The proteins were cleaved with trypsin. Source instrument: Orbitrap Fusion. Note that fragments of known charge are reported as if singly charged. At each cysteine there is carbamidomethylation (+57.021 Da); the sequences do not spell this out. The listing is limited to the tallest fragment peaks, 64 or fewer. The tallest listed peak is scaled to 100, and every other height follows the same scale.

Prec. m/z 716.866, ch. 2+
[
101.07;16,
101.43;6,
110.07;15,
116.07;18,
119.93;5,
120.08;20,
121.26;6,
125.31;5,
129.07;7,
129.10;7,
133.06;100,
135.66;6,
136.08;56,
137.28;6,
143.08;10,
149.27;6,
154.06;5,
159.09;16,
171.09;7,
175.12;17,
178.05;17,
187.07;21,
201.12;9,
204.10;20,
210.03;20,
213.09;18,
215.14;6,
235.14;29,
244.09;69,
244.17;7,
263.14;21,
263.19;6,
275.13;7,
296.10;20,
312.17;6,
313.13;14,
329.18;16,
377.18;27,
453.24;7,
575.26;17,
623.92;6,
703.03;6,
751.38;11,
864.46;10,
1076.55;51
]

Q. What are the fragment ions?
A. 175.12 = y1; 751.38 = y5; 864.46 = y6; 1076.55 = y8; 129.07 = b2; 244.09 = b3; 101.07 = a2; 136.08 = immonium Y; 159.09 = immonium W

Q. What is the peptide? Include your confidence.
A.
* AGDIPDIWYQVR [very strong, 99%]

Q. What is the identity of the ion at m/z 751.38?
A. m/z 751.38 represents y5, namely the last 5 residues (WYQVR), charge 1+.